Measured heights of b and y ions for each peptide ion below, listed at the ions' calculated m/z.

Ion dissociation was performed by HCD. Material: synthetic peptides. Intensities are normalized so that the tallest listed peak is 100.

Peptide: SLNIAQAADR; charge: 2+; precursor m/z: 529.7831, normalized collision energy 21
175.119	2	y1
201.123	27	b2
290.146	6	y2
315.166	40	b3
361.183	9	y3
428.250	29	b4
429.725	37	y8^2+
432.220	18	y4
486.267	3	y9^2+
499.287	12	b5
560.279	33	y5
627.346	4	b6
631.316	100	y6
698.383	3	b7
744.400	22	y7
769.420	2	b8
858.443	44	y8

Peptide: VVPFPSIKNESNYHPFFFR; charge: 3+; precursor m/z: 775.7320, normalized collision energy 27
175.119	4	y1
199.144	13	b2
296.197	3	b3
357.192	3	y5^2+
425.722	3	y6^2+
469.256	1	y3
607.791	3	y9^2+
616.324	3	y4
713.377	38	y5
729.333	5	y11^2+
793.381	13	y12^2+
849.923	6	y13^2+
850.436	10	y6
893.439	6	y14^2+
941.965	100	y15^2+
1013.499	1	y7
1015.500	14	y16^2+
1064.026	63	y17^2+
1214.574	3	y9
1343.617	3	y10
1457.660	6	y11
1585.755	3	y12

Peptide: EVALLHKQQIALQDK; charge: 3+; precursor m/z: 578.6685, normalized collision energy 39
147.113	58	y1
229.118	48	b2
262.140	100	y2
300.155	30	b3
390.198	42	y3
396.242	3	b7^2+
503.282	52	y4
536.311	18	y9^2+
574.320	85	y5
604.841	42	y10^2+
661.383	21	y11^2+
687.404	30	y6
717.925	3	y12^2+
753.444	15	y13^2+
815.462	21	y7
943.521	27	y8
1071.616	30	y9
1208.675	6	y10

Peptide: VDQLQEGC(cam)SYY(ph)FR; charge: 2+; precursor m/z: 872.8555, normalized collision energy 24
322.187	15	y2
343.161	53	b3
456.245	30	b4
565.217	30	y3
584.304	13	b5
713.346	17	b6
728.280	13	y4
765.808	13	y11^2+
815.312	49	y5
975.343	13	y6
1032.365	100	y7
1161.407	62	y8

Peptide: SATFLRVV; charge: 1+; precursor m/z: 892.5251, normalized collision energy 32
260.124	33	b3
373.256	17	y3
407.193	29	b4
486.340	9	y4
520.277	17	b5
633.408	8	y5
676.378	100	b6
734.456	5	y6
775.446	21	b7

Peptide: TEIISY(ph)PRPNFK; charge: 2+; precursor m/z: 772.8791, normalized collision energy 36
147.113	6	y1
231.098	100	b2
294.181	2	y2
344.182	26	b3
501.234	2	y7^2+
505.277	6	y4
544.750	7	y8^2+
601.292	10	y9^2+
657.834	3	y10^2+
758.431	39	y6
1001.460	8	y7
1088.492	51	y8
1201.577	28	y9
1314.661	10	y10

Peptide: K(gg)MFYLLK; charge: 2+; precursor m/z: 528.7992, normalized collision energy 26
147.113	70	y1
260.197	44	y2
373.281	21	y3
374.186	27	b2
521.254	18	b3
536.344	30	y4
683.413	100	y5
684.317	10	b4
797.401	48	b5
814.453	47	y6
910.486	55	b6

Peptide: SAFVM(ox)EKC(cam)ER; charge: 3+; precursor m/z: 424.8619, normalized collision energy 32
159.076	56	b2
175.119	42	y1
232.600	2	y3^2+
296.647	5	y4^2+
304.162	9	y2
306.145	4	b3
361.169	6	y5^2+
434.686	100	y6^2+
464.192	49	y3
484.220	90	y7^2+
485.212	6	b8^2+
557.755	56	y8^2+
592.287	53	y4
593.273	20	y9^2+
721.330	66	y5
868.365	42	y6
967.434	5	y7

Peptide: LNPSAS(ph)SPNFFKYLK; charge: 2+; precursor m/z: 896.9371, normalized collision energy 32
147.113	25	y1
228.134	63	b2
260.197	22	y2
423.260	36	y3
551.355	24	y4
698.424	22	y5
783.374	100	y13^2+
840.395	6	y14^2+
845.492	10	y6
1056.588	63	y8
1143.620	31	y9
1310.618	11	y10
1381.655	7	y11

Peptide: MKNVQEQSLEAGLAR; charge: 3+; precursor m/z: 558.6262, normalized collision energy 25
175.119	4	y1
244.153	3	y5^2+
246.156	11	y2
260.143	7	b2
301.160	1	b5^2+
308.674	2	y6^2+
359.240	6	y3
365.216	5	y7^2+
365.681	3	b6^2+
408.732	1	y8^2+
416.262	53	y4
429.711	7	b7^2+
472.762	3	y9^2+
473.227	12	b8^2+
473.254	5	b4
487.299	78	y5
529.769	6	b9^2+
537.283	2	y10^2+
594.290	10	b10^2+
601.313	14	b5
616.341	100	y6
629.808	4	b11^2+
658.319	1	b12^2+
707.868	1	y13^2+
729.425	22	y7
730.355	8	b6
771.915	5	y14^2+
816.457	28	y8
858.414	7	b7
944.516	2	y9
945.446	15	b8
1058.530	7	b9
1073.559	1	y10
1187.573	2	b10

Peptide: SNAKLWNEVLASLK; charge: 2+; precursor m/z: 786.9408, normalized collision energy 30
147.113	11	y1
260.197	5	y2
347.229	18	y3
401.214	69	b4
418.266	16	y4
514.298	35	b5
531.350	16	y5
630.419	9	y6
650.885	4	y11^2+
700.378	14	b6
759.461	11	y7
873.504	41	y8
1042.532	5	b9
1059.583	100	y9
1155.616	4	b10
1172.667	71	y10
1226.653	6	b11